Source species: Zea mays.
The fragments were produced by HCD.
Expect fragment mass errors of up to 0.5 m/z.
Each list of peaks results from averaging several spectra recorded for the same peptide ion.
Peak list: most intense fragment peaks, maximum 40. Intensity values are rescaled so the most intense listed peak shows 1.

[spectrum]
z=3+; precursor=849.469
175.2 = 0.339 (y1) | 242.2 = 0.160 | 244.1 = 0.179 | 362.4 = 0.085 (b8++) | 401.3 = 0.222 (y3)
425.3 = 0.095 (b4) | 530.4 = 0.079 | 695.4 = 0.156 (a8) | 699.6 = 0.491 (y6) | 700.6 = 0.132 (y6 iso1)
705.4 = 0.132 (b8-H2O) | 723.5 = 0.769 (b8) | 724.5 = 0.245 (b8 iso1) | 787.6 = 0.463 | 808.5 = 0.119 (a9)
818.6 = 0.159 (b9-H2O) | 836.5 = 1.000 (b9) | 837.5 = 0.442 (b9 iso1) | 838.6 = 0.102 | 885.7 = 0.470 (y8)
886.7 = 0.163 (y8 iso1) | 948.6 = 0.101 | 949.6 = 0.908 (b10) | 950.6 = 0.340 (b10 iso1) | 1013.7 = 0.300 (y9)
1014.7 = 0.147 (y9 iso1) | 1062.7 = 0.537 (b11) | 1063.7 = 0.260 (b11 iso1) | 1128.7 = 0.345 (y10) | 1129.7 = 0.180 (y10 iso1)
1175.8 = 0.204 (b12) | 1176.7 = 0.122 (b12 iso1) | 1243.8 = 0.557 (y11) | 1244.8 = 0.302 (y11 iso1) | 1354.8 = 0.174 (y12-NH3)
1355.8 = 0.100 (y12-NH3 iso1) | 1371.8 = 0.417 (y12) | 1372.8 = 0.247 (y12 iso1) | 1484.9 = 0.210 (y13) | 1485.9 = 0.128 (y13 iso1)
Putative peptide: AHTDAGGLILLLQDDQVSGLQLLR
Match probability: 99%
Modified residues: none | Explained intensity: 91% | Backbone bonds with an ion: 13 of 23 | Order not fixed by the main ion series: A1-D4, A5-L8, V17-S18, G19-Q21